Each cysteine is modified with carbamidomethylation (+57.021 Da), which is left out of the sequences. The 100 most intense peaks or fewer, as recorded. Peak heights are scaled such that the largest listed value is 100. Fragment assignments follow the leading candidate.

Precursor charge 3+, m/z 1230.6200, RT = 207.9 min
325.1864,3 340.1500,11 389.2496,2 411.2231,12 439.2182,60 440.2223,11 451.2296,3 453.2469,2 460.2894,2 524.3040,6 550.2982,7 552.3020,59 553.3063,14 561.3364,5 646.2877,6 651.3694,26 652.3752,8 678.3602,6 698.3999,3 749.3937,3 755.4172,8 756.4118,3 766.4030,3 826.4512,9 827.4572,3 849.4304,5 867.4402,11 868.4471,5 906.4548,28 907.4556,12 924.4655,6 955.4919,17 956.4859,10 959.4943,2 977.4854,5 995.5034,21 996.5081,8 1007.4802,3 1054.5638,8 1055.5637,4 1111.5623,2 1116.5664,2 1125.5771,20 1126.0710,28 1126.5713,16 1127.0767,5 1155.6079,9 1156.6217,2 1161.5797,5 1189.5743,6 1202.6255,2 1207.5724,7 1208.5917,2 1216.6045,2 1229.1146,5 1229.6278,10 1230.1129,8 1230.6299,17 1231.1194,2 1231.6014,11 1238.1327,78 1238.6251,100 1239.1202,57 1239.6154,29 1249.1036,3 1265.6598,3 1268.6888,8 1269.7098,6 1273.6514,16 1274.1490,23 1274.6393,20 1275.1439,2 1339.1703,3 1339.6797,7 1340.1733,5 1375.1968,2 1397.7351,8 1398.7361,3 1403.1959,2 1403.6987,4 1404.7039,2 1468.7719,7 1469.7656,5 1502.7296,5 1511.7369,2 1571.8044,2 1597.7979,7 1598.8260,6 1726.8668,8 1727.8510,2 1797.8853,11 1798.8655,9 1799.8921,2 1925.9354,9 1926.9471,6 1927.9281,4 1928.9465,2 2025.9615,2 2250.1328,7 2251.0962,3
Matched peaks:
1238.6251,y24^2 iso1
1238.1327,y24^2
439.2182,b4-H2O
552.3020,b5-H2O
1239.1202,y24^2 iso2
1239.6154,y24^2 iso3
1126.0710,y21^2 iso1
651.3694,b6-H2O
1274.1490,y25^2 iso1
995.5034,b10-H2O
1125.5771,y21^2
955.4919,y9
1273.6514,y25^2
1126.5713,y21^2 iso2
553.3063,b5-H2O iso1
1797.8853,y17
340.1500,b3-H2O
867.4402,b8-H2O
440.2223,b4-H2O iso1
1155.6079,y11
826.4512,y8
1925.9354,y18
1397.7351,y13
1726.8668,y16
996.5081,b10-H2O iso1
652.3752,b6-H2O iso1
755.4172,y7
1268.6888,y12
1054.5638,y10
550.2982,int(PGAPQV)
1468.7719,y14
2250.1328,y21
1339.6797,y26^2 iso1
1597.7979,y15
1926.9471,y18 iso1
924.4655,b9-H2O
868.4471,b8-H2O iso1
1127.0767,y21^2 iso3
1502.7296,y30-NH3^2
561.3364,y5
1469.7656,y14 iso1
1340.1733,y26^2 iso2
1403.6987,y28^2 iso1
1055.5637,y10 iso1
766.4030,b7-H2O
1339.1703,y26^2
827.4572,y8 iso1
451.2296,int(PGAPQ)
1398.7361,y13 iso1
698.3999,y6
325.1864,int(PQV)
453.2469,int(PQVQ)
1116.5664,y21-H2O^2
1111.5623,y33^3
1403.1959,y28^2
460.2894,y4
389.2496,y3
Candidate: Q[+0.9840]VEVIVDTGAMAPGAPQVQAEEAELTVEAGHTATLR (leaning); or QVEVIVDTGAMAPGAPQVQAEEAELTVEAGHTATLR via the M+1 peak (doubtful)
A deamidated peptide is hard to tell from a heavier isotope of the unmodified one.
Organism: Homo sapiens
Observed mass: 3688.838 Da

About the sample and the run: Sample source (organism): Homo sapiens. Recorded for this sample: material: saphenous vein tissue; clinical group: varicose vein; extract: 4 M guanidine hydrochloride extract. enzyme=trypsin. Frag. method: HCD.